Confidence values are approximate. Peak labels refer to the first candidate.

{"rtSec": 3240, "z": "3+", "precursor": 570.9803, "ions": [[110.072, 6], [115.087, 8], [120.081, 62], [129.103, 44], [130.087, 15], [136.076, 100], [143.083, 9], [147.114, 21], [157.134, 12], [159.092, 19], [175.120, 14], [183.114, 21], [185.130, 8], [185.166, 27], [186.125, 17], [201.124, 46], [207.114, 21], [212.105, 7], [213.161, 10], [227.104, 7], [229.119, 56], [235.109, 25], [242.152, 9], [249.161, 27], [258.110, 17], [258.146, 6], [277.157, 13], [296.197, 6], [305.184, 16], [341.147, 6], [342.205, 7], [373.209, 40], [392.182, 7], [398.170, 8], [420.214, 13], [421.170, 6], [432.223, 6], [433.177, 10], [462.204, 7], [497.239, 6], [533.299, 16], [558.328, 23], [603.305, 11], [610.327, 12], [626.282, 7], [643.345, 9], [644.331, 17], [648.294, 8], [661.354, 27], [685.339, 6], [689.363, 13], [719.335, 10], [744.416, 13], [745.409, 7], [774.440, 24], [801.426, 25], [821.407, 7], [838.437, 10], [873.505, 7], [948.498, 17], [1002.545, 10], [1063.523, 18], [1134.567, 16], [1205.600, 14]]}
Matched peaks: 147.114 is y1 +K; 305.184 is y3 +GT; 420.214 is y4 +D; 533.299 is y5 +L; 661.354 is y6 +Q; 774.440 is y7 +I; 873.505 is y8 +V; 1002.545 is y9 +E; 213.161 is b2 +VI; 610.327 is b6; 838.437 is b8 +VE; 129.103 is y1-H2O; 130.087 is y1-NH3; 258.146 is y5-H2O^2; 643.345 is y6-H2O; 644.331 is y6-NH3; 821.407 is b8-NH3; 185.166 is a2; 341.147 is int. PNE; 342.205 is int. EVI; 398.170 is int. GPNE
Likeliest peptide: VIGPNEVEVIQLDGTK, probability 0.99
Modifications: none; Chemical formula: C75H127N19O26; Monoisotopic mass: 1709.9200 Da; Mass error: -0.5 ppm; Explained intensity: 29%; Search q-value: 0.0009; Neutral mass: 1709.919 Da

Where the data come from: Protein cleavage by trypsin. Fragmentation technique: HCD.